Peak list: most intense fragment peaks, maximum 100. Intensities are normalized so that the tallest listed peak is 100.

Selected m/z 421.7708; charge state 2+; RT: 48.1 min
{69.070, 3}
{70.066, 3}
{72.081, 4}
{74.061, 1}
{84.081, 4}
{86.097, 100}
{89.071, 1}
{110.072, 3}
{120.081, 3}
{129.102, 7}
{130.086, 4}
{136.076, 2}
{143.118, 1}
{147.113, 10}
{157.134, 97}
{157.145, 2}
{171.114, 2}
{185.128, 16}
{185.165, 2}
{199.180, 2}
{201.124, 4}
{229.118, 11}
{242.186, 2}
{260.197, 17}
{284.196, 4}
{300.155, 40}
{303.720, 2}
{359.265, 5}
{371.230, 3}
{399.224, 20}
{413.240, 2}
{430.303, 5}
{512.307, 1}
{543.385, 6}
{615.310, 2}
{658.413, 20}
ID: AIDLAVIK [very strong]
Mods: none | Molecular formula: C39H71N9O11 | Theoretical neutral mass: 841.5273 Da | Precursor error: -0.3 ppm | Share of listed intensity explained: 93% | Bond coverage: 6 of 7 | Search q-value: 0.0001 | Organism: Fructobacillus tropaeoli | Stretches of unproven order: A1-I2
Fragment matches:
ion	m/z
immonium V	72.081
immonium K-NH3	84.081
immonium L/I	86.097
y1-H2O	129.102
y1-NH3	130.086
int. AV-CO	143.118
y1	147.113
a2	157.134
int. AV	171.114
b2	185.128
int. ID-CO	201.124
int. ID	229.118
y2-H2O	242.186
y2	260.197
int. LAV	284.196
b3	300.155
y3	359.265
int. DLAV	399.224
b4	413.240
y4	430.303
y5	543.385
y6	658.413

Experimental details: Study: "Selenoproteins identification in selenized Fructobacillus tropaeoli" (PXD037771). The specimen is from Fructobacillus tropaeoli. Protease for the digest: trypsin. The mass spectrometer used was Q Exactive HF, with HCD as the fragmentation method.